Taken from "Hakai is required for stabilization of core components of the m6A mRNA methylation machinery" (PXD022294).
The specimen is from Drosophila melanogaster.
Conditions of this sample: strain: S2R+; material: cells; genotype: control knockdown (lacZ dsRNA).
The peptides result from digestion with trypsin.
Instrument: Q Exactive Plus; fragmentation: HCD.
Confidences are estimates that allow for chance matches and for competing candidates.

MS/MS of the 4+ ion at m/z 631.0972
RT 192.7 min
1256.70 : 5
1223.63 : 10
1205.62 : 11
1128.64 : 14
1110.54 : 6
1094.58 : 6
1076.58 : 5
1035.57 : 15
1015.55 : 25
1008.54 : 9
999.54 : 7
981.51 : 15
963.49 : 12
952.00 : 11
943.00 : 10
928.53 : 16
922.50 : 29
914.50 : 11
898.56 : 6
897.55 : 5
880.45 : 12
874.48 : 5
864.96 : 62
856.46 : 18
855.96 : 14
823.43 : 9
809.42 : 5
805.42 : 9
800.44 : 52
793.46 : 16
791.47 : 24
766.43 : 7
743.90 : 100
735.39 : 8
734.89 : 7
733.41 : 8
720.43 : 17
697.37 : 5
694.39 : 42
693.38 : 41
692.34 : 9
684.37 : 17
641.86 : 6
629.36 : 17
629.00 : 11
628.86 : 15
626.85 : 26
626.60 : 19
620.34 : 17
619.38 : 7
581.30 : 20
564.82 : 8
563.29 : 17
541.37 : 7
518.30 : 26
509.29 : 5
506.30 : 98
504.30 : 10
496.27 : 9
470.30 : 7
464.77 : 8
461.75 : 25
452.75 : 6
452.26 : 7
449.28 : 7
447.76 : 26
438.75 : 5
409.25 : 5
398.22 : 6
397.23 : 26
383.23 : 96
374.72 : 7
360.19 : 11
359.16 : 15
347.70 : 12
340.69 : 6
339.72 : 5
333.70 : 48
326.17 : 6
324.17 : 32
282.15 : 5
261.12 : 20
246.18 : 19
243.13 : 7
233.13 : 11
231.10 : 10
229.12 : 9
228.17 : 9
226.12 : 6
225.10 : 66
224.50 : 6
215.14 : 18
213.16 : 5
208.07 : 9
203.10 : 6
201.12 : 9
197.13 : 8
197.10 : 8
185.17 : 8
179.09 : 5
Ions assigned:
246.18	y2
409.25	y3
506.30	y4
619.38	y5
720.43	y6
791.47	y7
928.53	y8
464.77	y8++
1015.55	y9
1128.64	y10
564.82	y10++
1256.70	y11
628.86	y11++
693.38	y12++
743.90	y13++
496.27	y13+++
800.44	y14++
864.96	y15++
914.50	y16++
733.41	y19+++
766.43	y20+++
225.10	b2
324.17	b3
452.26	b4
581.30	b5
694.39	b6
347.70	b6++
793.46	b7
397.23	b7++
922.50	b8
461.75	b8++
518.30	b9++
697.37	b12++
952.00	b17++
1008.54	b18++
228.17	y2-H2O
620.34	y11-NH3++
684.37	y12-H2O++
734.89	y13-H2O++
735.39	y13-NH3++
855.96	y15-H2O++
563.29	b5-H2O
282.15	b5-H2O++
452.75	b8-H2O++
509.29	b9-H2O++
943.00	b17-H2O++
999.54	b18-H2O++
197.10	a2
626.60	precursor-H2O++++
626.85	precursor-NH3++++
185.17	int(IV-CO)
197.13	int(LT-H2O)
201.12	int(IS)
203.10	int(TE-CO)
213.16	int(IV)
215.14	int(LT)
229.12	int(VE)
231.10	int(TE)
233.13	int(PY-CO)
243.13	int(EI)
261.12	int(PY)
359.16	int(TEQ)
360.19	int(PYV)
470.30	int(VKEI)
629.36	y11++ isotope
856.46	y15-H2O++ isotope
Proposed peptide: SHVKEIVELTEQISHATIPYVK, probability 99%
Elemental formula: C114H185N29O35 | Explained intensity: 75% | Bond coverage: 19 of 21 | Precursor neutral mass: 2520.360 Da